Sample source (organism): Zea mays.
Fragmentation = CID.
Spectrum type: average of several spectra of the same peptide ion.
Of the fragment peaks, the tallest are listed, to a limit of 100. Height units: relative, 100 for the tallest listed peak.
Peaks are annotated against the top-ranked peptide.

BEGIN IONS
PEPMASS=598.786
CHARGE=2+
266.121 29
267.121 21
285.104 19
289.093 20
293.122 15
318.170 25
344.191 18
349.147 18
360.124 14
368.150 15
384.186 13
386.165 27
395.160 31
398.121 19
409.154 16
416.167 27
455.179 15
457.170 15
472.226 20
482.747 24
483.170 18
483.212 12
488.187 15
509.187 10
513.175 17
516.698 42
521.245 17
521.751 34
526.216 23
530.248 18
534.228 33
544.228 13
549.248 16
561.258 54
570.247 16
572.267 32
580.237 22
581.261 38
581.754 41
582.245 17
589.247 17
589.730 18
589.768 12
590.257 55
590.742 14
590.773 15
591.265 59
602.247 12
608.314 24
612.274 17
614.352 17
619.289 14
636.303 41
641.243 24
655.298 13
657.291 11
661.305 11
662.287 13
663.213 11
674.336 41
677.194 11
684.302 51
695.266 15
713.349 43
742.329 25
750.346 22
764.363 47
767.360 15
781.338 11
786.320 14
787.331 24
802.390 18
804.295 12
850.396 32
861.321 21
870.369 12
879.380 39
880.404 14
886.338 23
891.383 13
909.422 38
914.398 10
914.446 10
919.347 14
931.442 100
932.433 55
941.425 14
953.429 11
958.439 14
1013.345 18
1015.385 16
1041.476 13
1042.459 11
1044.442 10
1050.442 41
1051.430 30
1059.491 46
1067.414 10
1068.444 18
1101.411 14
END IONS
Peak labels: 318.17 is y3 +GNK; 561.26 is y5 +QD; 674.34 is y6 +L; 802.39 is y7 +Q; 931.44 is y8 +E; 1059.49 is y9 +Q; 530.25 is y9^2; 266.12 is b2 +HQ; 395.16 is b3 +E; 636.30 is b5 +QL; 764.36 is b6 +Q; 879.38 is b7 +D; 1050.44 is b9 +GN; 416.17 is y4-17; 544.23 is y5-17; 914.40 is y8-17; 1041.48 is y9-18; 1042.46 is y9-17; 521.25 is y9-18^2; 608.31 is a5; 589.77 is precursor-18^2; 590.26 is precursor-17^2; 368.15 is int(QEQ-18); 386.17 is int(QEQ); 932.43 is y8 iso1; 1051.43 is b9 iso1
Candidates: {"HQEQLQDGNK": 0.99}
Modified residues: none; Elemental formula: C48H77N17O19; Theoretical neutral mass: 1195.5582 Da; Explained intensity: 37%